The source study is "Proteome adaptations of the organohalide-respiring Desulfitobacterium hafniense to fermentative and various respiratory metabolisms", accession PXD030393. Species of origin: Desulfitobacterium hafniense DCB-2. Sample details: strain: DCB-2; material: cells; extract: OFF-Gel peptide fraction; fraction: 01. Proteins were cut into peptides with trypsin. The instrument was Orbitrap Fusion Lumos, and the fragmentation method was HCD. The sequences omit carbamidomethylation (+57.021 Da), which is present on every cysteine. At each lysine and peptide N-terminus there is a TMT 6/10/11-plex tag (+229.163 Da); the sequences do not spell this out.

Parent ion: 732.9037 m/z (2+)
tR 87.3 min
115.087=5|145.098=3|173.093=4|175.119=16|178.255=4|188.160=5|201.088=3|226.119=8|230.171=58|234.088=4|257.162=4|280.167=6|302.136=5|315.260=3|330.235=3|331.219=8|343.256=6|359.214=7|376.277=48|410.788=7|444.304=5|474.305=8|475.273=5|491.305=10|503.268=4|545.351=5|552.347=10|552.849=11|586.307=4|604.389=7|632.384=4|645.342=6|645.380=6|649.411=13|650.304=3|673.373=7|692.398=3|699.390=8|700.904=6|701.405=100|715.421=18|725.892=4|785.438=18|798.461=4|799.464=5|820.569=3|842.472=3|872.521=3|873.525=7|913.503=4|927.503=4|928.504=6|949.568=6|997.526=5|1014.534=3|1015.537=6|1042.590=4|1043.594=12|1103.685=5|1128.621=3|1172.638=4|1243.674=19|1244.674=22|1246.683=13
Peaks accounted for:
175.119 → y1
230.171 → tag ion
257.162 → y2-NH3
331.219 → a1
359.214 → b1
474.305 → y4
475.273 → a3
503.268 → b3
586.307 → b4-CH4SO
650.304 → b4
699.390 → b5-CH4SO
700.904 → precursor-CH4SO(2+)
798.461 → b6-CH4SO
927.503 → b7-CH4SO
1014.534 → b8-CH4SO
1042.590 → y10-CH4SO
Best candidate: EGSM(ox)IVESLVR
Reliability: probable, 90%
Modified residues: oxidation on M4
Chemical formula: C59[13C]4H110N15[15N]O21S
Share of listed intensity explained: 24%
Bonds covered: 5 of 10
Organism: Desulfitobacterium hafniense
Neutral mass: 1463.793 Da